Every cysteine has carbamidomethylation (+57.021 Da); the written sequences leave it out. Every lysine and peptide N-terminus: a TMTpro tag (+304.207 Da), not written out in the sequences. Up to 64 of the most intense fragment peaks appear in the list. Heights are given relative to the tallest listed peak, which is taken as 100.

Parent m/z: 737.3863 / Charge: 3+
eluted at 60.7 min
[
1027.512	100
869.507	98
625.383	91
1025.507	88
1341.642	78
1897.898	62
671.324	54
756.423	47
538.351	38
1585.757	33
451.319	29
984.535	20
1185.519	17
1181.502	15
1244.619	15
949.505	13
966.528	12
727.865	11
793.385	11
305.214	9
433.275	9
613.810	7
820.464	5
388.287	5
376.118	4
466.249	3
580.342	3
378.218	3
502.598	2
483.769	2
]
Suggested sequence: QFRTEMEDLMSSK (confident, 99%)
Modifications: only the fixed ones | Formula: C82[13C]14H158N20[15N]4O30S2 | Mass error: +0.1 ppm | Intensity explained: 67% | Cleavages seen: 9 of 12 | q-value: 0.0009 | Neutral mass: 2209.137 Da | Order not fixed by the main ion series: R3-E5, M6-E7
Fragment annotation: 305.214 -> cleaved tag; 376.118 -> int MED; 433.275 -> b1+; 451.319 -> y1+; 483.769 -> b5++; 538.351 -> y2+; 580.342 -> b2+; 613.810 -> b7++; 625.383 -> y3+; 671.324 -> b8++; 727.865 -> b9++; 756.423 -> y4+; 793.385 -> b10++; 820.464 -> b4-NH3+; 869.507 -> y5+; 949.505 -> b5-NH3+; 966.528 -> b5+; 984.535 -> y6+; 1244.619 -> y8+; 1341.642 -> b8+; 1585.757 -> b10+

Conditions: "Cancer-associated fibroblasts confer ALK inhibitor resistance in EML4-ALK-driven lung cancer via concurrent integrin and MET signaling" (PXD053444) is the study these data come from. Material from Homo sapiens was analysed. Sample conditions: run type: fraction series; extract: whole proteome (no phospho-enrichment); tmt channels: vehicle (DMSO) or ALK inhibitor (AL1), monoculture or coculture with fibroblasts, 4 replicates each; fraction: 15. The protein sample was treated with trypsin for digestion. Instrument of acquisition: Q Exactive.